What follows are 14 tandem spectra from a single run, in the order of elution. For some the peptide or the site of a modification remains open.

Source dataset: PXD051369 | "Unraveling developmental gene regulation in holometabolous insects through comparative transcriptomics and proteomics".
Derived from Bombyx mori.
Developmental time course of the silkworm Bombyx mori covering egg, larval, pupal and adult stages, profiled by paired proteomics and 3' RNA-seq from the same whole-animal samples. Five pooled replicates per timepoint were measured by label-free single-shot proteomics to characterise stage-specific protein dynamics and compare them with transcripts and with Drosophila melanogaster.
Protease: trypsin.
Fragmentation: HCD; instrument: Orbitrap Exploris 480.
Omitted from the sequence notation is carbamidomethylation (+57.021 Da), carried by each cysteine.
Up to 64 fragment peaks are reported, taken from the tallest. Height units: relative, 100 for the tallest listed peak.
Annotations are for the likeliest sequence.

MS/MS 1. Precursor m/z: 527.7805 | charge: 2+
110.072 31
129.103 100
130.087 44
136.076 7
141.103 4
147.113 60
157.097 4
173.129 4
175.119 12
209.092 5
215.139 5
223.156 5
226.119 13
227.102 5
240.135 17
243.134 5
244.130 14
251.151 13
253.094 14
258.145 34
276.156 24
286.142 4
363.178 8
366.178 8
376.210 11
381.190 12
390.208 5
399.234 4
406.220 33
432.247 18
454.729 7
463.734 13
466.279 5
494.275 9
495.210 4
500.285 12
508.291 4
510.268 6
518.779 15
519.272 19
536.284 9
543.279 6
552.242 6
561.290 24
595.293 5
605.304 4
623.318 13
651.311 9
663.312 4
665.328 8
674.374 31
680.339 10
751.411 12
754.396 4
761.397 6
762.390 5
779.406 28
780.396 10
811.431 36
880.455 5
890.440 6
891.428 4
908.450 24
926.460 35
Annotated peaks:
immonium H: 110.072
y1-H2O: 129.103
y1-NH3: 130.087
y1: 147.113
int. GV: 157.097
int. LE-CO: 215.139
int. HL-CO: 223.156
b2-H2O: 226.119
b2-NH3: 227.102
int. LE: 243.134
b2: 244.130
int. HL: 251.151
int. DH: 253.094
y2-H2O: 258.145
y2: 276.156
int. EGV: 286.142
b3-H2O: 363.178
int. DHL: 366.178
b3: 381.190
b7++: 390.208
y7++: 406.220
y4: 432.247
b8++: 454.729
y8++: 463.734
a4: 466.279
b4: 494.275
p-H2O++: 518.779
p-NH3++: 519.272
y5-H2O: 543.279
y5: 561.290
b5-H2O: 605.304
b5: 623.318
b6-NH3: 663.312
y6: 674.374
b6: 680.339
a7: 751.411
b7-H2O: 761.397
b7: 779.406
y7: 811.431
a8: 880.455
b8-H2O: 890.440
b8-NH3: 891.428
b8: 908.450
y8: 926.460
What it could be:
- KDHLEGVEK (99%)
Backbone bonds with an ion: 8 of 8; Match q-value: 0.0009; Source protein: Stathmin (692907, A0A8R2C7C4); Peptide ends: one end was not made by the enzyme

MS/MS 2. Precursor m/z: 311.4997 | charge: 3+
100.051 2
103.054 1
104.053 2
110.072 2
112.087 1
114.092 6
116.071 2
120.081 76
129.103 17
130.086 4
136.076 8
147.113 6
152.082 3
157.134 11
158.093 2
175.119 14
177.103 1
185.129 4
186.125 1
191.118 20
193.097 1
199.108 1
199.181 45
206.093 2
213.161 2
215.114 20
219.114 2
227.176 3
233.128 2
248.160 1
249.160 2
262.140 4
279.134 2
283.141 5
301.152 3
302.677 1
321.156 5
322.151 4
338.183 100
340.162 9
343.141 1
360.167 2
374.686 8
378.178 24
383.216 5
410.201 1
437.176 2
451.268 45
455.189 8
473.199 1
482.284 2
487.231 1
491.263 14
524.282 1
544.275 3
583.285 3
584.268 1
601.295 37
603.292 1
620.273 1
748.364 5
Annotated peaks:
immonium F: 120.081
y1-H2O: 129.103
y1-NH3: 130.086
y1: 147.113
a2: 157.134
b2: 185.129
y2: 262.140
int. D[Dehydrated]GK: 283.141
y6++: 301.152
int. GD[Dehydrated]GK: 340.162
y7++: 374.686
y8++: 410.201
y5: 544.275
y6-H2O: 583.285
y6-NH3: 584.268
y6: 601.295
y7: 748.364
What it could be:
- LAFGD[Dehydrated]GKDK (80%)
- LAFGDGKD[Dehydrated]K (5%)
Same sequence; the site is what is uncertain.

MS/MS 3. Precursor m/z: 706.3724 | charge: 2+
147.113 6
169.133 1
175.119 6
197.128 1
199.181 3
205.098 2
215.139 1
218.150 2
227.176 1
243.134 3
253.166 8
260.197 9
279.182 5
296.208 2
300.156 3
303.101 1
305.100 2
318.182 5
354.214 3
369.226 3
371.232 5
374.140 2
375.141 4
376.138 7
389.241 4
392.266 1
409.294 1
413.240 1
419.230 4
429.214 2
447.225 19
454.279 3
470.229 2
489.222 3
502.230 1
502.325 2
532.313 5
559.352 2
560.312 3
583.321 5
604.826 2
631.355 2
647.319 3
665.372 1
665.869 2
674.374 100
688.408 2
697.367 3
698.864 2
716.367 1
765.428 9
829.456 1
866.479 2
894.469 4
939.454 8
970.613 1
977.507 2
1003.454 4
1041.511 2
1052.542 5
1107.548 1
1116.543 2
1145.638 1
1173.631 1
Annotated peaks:
y1: 175.119
b2-NH3: 279.182
b2: 296.208
y3-NH3: 354.214
b3-NH3: 392.266
b3: 409.294
y4-CH4SO: 454.279
y9-CH4SO++: 470.229
y9++: 502.230
y5-CH4SO: 583.321
y5: 647.319
p-CH4SO++: 674.374
p-H2O++: 697.367
b7: 765.428
a8: 866.479
b8: 894.469
y9-CH4SO: 939.454
b9-CH4SO: 977.507
y9: 1003.454
b9: 1041.511
y10-CH4SO: 1052.542
y10: 1116.543
b11-CH4SO: 1173.631
What it could be:
- [Delta:H(2)C(2)]-IRLPSGDEM[Oxidation]PVR (85%)
Backbone bonds with an ion: 6 of 11; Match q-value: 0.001

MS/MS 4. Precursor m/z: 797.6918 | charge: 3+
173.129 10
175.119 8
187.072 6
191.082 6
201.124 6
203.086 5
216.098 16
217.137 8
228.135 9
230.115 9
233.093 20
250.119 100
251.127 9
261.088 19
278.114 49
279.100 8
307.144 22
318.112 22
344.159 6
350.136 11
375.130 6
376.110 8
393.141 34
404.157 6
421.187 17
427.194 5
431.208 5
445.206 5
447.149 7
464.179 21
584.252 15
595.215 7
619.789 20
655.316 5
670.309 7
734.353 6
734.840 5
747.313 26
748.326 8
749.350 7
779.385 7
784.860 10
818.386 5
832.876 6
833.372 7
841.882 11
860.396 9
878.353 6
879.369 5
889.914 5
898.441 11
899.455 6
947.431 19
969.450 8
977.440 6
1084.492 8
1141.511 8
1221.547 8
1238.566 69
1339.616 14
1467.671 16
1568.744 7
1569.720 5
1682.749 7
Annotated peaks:
int. SI-CO: 173.129
int. DA: 187.072
int. SI: 201.124
int. AM: 203.086
int. NT: 216.098
int. IN: 228.135
int. TGA: 230.115
a2: 250.119
b2-NH3: 261.088
b2: 278.114
int. YD: 279.100
y2: 307.144
int. DAM: 318.112
int. NTGA: 344.159
int. YDA: 350.136
b3-H2O: 375.130
b3-NH3: 376.110
b3: 393.141
y3-NH3: 404.157
y3: 421.187
b4-NH3: 447.149
b4: 464.179
y4: 584.252
b5: 595.215
y10++: 619.789
int. PGHSIY: 655.316
y11++: 670.309
y5: 747.313
y14++: 784.860
y15-H2O++: 832.876
y15-NH3++: 833.372
y15++: 841.882
y6: 860.396
y16-NH3++: 889.914
y7: 947.431
y8: 1084.492
y9: 1141.511
y10-NH3: 1221.547
y10: 1238.566
y11: 1339.616
y13: 1467.671
y15: 1682.749
What it could be:
- NYDAMINTGATPGHSIYYNCK selected as M+1 (99%)
Backbone bonds with an ion: 17 of 20; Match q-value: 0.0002; Source protein: Glycine N-methyltransferase (101738705, A0A8R2M244)

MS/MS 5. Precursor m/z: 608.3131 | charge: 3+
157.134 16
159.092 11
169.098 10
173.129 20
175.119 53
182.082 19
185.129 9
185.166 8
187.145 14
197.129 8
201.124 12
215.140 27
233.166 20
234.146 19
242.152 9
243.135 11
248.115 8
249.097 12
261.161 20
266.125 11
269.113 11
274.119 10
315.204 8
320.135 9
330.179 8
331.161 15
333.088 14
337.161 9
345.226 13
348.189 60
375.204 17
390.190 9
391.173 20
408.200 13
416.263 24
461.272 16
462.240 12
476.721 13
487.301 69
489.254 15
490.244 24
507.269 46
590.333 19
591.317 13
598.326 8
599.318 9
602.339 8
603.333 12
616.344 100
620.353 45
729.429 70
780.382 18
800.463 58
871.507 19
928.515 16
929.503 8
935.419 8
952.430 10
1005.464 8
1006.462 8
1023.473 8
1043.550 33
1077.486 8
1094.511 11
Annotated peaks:
int. AL-CO: 157.134
y1: 175.119
int. AL: 185.129
int. LE-CO: 215.140
int. AAV: 242.152
int. LE: 243.135
b2-H2O: 248.115
b2-NH3: 249.097
b2: 266.125
b3-NH3: 320.135
int. CN[Deamidated]G: 333.088
b3: 337.161
y3: 345.226
b4-H2O: 390.190
b4-NH3: 391.173
b4: 408.200
y4: 416.263
b9++: 476.721
y5: 487.301
b5-H2O: 489.254
b5-NH3: 490.244
b5: 507.269
y6-H2O: 598.326
y6-NH3: 599.318
b6-H2O: 602.339
b6-NH3: 603.333
y6: 616.344
b6: 620.353
y7: 729.429
b7: 780.382
y8: 800.463
y9: 871.507
y10: 928.515
b9: 952.430
b10-H2O: 1005.464
b10-H2O 13C: 1006.462
b10: 1023.473
y11: 1043.550
b11-NH3: 1077.486
b11: 1094.511
What it could be:
- QHAAVLCN[Deamidated]GAALEAAAVR (90%)
Backbone bonds with an ion: 15 of 17; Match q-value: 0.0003

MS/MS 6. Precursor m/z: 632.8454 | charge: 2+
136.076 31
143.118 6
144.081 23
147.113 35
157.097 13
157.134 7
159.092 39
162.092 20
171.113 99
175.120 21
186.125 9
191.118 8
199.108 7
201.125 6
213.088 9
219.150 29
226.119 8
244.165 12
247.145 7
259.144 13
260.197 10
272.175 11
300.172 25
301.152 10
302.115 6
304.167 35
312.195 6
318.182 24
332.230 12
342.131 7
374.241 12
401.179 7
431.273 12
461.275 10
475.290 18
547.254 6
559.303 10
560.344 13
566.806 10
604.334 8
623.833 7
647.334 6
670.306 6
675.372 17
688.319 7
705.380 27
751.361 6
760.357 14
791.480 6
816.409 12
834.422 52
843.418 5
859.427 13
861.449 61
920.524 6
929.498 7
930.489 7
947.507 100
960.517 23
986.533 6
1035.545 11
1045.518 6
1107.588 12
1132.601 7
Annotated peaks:
y1: 147.113
a1: 162.092
y2: 260.197
b2-H2O: 300.172
b2-NH3: 301.152
b2: 318.182
y3: 374.241
y4: 475.290
y5: 604.334
p-H2O++: 623.833
y6: 705.380
y7-H2O: 816.409
y7: 834.422
y8-H2O: 929.498
y8-NH3: 930.489
y8: 947.507
What it could be:
- [Acetyl]-FKIETETNLK (60%)
- FK[Acetyl]IETETNLK (25%)
Same sequence; the site is what is uncertain.

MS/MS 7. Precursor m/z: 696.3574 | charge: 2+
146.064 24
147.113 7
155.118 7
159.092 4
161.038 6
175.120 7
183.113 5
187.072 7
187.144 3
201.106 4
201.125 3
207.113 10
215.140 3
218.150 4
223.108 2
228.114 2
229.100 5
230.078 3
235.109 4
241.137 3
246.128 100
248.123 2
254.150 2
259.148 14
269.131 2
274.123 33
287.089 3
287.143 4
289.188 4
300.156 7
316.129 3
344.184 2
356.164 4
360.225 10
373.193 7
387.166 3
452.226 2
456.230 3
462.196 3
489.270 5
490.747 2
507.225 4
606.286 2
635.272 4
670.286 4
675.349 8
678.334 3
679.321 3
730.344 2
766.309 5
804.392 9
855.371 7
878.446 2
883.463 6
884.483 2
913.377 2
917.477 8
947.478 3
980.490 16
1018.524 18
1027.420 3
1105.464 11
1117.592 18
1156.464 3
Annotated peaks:
y1: 147.113
immonium W: 159.092
int. TL-CO: 187.144
y2-NH3: 201.125
int. TL: 215.140
y2: 218.150
a2: 246.128
b2: 274.123
y3: 289.188
int. EW: 316.129
int. TLE: 344.184
y4: 360.225
b3: 373.193
int. WEA: 387.166
b4-H2O: 456.230
y5: 489.270
y6: 675.349
y7: 804.392
y8: 917.477
y9: 1018.524
y10: 1117.592
What it could be:
- CIVTLEWEAAAK selected as M+1 (99%)
Backbone bonds with an ion: 10 of 11; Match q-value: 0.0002; Source protein: Hemocytin (P98092)

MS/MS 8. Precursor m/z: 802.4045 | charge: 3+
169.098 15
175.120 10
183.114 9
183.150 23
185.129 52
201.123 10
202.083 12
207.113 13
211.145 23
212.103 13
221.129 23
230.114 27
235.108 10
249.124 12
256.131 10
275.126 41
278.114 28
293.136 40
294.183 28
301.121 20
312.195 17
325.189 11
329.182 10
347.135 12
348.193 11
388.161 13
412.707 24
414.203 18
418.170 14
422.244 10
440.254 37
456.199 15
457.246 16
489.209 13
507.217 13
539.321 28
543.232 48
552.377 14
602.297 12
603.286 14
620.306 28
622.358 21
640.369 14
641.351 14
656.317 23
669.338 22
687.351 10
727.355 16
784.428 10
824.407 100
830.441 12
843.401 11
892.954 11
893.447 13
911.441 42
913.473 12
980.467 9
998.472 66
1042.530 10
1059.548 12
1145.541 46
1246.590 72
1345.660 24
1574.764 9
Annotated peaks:
int. AP: 169.098
int. VT-H2O: 183.114
int. PL-CO: 183.150
b2: 185.129
int. VT: 201.123
int. NS: 202.083
int. AY-CO: 207.113
int. PL: 211.145
int. TQ-H2O: 212.103
int. TF-CO: 221.129
int. TQ: 230.114
int. AY: 235.108
int. TF: 249.124
int. SAP: 256.131
y2-H2O: 275.126
int. YN: 278.114
y2: 293.136
int. PLT-H2O: 294.183
int. PLT: 312.195
int. TQV: 329.182
b3: 348.193
int. SYH: 388.161
y7++: 412.707
int. PLTQ: 440.254
y3: 456.199
int. PLTQV: 539.321
y4: 543.232
b6-H2O: 602.297
b6: 620.306
int. PLTQVT: 640.369
y5: 656.317
int. PAISYH: 669.338
y6: 727.355
y7: 824.407
b8: 830.441
y16++: 892.954
y8: 911.441
b9-H2O: 913.473
y9-H2O: 980.467
y9: 998.472
b10-NH3: 1042.530
b10: 1059.548
y10: 1145.541
y11: 1246.590
y12: 1345.660
y14: 1574.764
What it could be:
- IAYNSAPLTQVTFSSPAISYHH selected as M+1 (99%)
Backbone bonds with an ion: 15 of 21; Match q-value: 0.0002

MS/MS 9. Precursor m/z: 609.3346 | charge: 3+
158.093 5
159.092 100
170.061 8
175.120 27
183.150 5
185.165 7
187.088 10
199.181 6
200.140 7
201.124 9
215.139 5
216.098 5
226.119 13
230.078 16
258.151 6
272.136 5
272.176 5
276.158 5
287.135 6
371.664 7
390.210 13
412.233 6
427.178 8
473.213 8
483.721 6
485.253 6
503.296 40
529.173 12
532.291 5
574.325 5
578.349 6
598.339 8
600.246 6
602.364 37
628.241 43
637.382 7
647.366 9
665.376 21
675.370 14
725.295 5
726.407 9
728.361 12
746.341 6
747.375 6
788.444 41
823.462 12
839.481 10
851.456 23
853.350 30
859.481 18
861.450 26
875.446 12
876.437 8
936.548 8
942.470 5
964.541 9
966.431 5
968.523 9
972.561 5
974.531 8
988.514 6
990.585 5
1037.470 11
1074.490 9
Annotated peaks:
immonium W: 159.092
y2: 276.158
int. TNA: 287.135
int. WTNA: 473.213
y5: 574.325
b5: 578.349
a6: 637.382
b6-H2O: 647.366
b6: 665.376
y6: 675.370
a7: 823.462
b7: 851.456
y7: 861.450
a8: 936.548
b8: 964.541
y8: 974.531
What it could be:
- RPPLNSWIWTNAIEK selected as M+1 (99%)
Backbone bonds with an ion: 7 of 14; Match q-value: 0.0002; Source protein: Uncharacterized protein (A0A8R1WGU3)

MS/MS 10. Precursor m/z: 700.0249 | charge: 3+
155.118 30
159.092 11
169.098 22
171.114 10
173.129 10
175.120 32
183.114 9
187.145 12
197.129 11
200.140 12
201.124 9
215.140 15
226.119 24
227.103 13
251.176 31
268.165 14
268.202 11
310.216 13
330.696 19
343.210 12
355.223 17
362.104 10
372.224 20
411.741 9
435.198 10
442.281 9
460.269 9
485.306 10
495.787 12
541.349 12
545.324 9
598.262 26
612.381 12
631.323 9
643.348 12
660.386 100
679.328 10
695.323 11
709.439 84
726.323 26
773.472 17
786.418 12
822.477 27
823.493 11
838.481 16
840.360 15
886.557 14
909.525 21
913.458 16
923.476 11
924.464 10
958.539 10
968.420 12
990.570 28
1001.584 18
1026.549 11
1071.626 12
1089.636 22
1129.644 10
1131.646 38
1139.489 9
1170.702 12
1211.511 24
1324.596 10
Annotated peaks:
y1: 175.120
y5++: 330.696
b3: 435.198
y4-H2O: 545.324
b4: 598.262
y5-NH3: 643.348
y5: 660.386
b5: 726.323
y6: 773.472
b6: 840.360
y7: 886.557
y14++: 913.458
b7: 968.420
y8: 1001.584
y9: 1129.644
b9: 1211.511
b10: 1324.596
What it could be:
- RDYYQNQQDLIPQIFR selected as M+1 (99%)
Backbone bonds with an ion: 11 of 15; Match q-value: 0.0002; Source protein: Uncharacterized protein (A0A8R2QWB4)

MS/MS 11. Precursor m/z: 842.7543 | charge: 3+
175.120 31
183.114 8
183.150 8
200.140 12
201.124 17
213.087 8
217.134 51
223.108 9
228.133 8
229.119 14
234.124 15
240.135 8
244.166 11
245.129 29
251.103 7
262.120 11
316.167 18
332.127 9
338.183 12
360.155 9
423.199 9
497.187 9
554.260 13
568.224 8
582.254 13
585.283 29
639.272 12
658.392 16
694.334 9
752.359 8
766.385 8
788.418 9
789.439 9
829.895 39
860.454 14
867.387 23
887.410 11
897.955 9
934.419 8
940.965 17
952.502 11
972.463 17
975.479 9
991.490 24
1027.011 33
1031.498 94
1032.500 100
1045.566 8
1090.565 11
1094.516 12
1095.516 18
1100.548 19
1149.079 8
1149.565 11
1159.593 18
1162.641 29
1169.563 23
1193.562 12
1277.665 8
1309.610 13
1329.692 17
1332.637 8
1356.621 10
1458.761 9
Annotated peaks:
y1: 175.120
a2: 201.124
b2: 229.119
int. PFA: 316.167
int. DPF: 360.155
int. PYTGY: 582.254
y20+++: 766.385
y16++: 940.965
y17++: 991.490
y18++: 1027.011
y8: 1031.498
y8 13C: 1032.500
y19++: 1100.548
y20++: 1149.079
y9: 1159.593
y11: 1329.692
What it could be:
- IDPFATSYTAEGLKPYTGYQFR selected as M+1 (90%)
Backbone bonds with an ion: 9 of 21; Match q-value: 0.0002

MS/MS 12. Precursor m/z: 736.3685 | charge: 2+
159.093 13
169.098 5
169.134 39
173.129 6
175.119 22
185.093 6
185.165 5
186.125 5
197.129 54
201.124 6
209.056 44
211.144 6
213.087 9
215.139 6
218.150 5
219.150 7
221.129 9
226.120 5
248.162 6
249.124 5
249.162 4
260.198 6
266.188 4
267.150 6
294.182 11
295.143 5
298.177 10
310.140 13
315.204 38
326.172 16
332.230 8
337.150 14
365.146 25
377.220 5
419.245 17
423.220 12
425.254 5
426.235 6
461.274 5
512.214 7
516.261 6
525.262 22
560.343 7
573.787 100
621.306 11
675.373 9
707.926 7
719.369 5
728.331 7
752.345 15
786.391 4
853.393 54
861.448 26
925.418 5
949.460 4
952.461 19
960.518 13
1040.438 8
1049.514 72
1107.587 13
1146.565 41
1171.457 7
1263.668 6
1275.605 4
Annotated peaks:
a2: 169.134
int. VT-CO: 173.129
y1: 175.119
b2: 197.129
int. VT: 201.124
int. PPV: 294.182
a3: 298.177
b3: 326.172
y3: 419.245
y4-H2O: 516.261
y9++: 525.262
y10++: 573.787
y5: 621.306
y6: 752.345
y7: 853.393
y8: 952.461
y9: 1049.514
y10: 1146.565
y11: 1275.605
What it could be:
- [Delta:H(2)C(2)]-LGEPPVTMSDMLR (85%)
Backbone bonds with an ion: 9 of 12; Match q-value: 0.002; Source protein: Vacuolar protein sorting-associated protein 4 (VPS4, D0FH76)

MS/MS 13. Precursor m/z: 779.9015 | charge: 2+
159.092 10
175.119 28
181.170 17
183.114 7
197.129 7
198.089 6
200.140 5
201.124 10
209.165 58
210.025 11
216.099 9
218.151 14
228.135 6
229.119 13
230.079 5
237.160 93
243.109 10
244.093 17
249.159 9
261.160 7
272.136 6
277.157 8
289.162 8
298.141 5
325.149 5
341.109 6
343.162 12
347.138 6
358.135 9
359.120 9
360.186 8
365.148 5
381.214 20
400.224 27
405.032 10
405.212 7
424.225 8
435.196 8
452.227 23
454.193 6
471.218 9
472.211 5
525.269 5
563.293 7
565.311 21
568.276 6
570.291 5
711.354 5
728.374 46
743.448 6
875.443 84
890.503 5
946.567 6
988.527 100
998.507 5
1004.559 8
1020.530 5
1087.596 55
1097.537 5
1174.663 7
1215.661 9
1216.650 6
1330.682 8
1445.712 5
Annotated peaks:
y1: 175.119
a2: 201.124
int. NQ[Deamidated]-CO: 216.099
b2: 229.119
int. DN: 230.079
int. NQ[Deamidated]: 244.093
int. YI-CO: 249.159
int. LF: 261.160
y2-NH3: 272.136
int. YI: 277.157
y2: 289.162
b3-H2O: 325.149
b3: 343.162
int. DNQ[Deamidated]: 359.120
int. LFY: 424.225
y3-NH3: 435.196
y3: 452.227
b4-H2O: 454.193
y4: 565.311
y5-NH3: 711.354
y5: 728.374
y6: 875.443
y7: 988.527
y8: 1087.596
y9: 1216.650
y10: 1330.682
y11: 1445.712
What it could be:
- LDNQ[Deamidated]VLFYIYNR (70%)
- LDNQVLFYIYNR selected as M+1 (20%)
- LDN[Deamidated]QVLFYIYNR (5%)
Source protein: Hemolymph protein (Q05432)

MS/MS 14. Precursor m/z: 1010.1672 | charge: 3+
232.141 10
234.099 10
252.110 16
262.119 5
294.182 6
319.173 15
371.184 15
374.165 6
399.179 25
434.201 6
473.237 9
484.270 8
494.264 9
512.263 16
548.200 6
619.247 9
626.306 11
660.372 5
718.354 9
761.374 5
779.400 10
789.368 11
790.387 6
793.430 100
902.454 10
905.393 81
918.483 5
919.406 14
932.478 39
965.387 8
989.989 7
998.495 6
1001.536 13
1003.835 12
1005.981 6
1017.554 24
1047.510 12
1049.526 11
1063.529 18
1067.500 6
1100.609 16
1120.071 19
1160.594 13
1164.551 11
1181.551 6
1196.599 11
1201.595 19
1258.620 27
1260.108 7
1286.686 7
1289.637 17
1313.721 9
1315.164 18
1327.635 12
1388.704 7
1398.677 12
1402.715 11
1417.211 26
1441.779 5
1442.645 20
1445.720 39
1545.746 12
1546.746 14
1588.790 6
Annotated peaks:
b3-H2O: 234.099
b3: 252.110
int. GGF: 262.119
a4: 371.184
b4: 399.179
a5: 484.270
b5: 512.263
b6: 626.306
a7: 761.374
b7: 789.368
y14++: 793.430
b8: 902.454
y8: 918.483
y16++: 932.478
y17++: 989.989
p-H2O+++: 1003.835
b17++: 1005.981
y9: 1017.554
b9: 1049.526
y18++: 1063.529
y19++: 1120.071
b10: 1164.551
y20++: 1201.595
y21++: 1258.620
y22++: 1315.164
y23++: 1388.704
y24++: 1417.211
b12: 1442.645
y25++: 1445.720
What it could be:
- HGGFLNYLFDYDLRPSDVQAMNSLVR selected as M+1 (99%)
Backbone bonds with an ion: 13 of 25; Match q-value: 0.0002; Source protein: Carboxylesterase ae27 (101742710, H9IX58)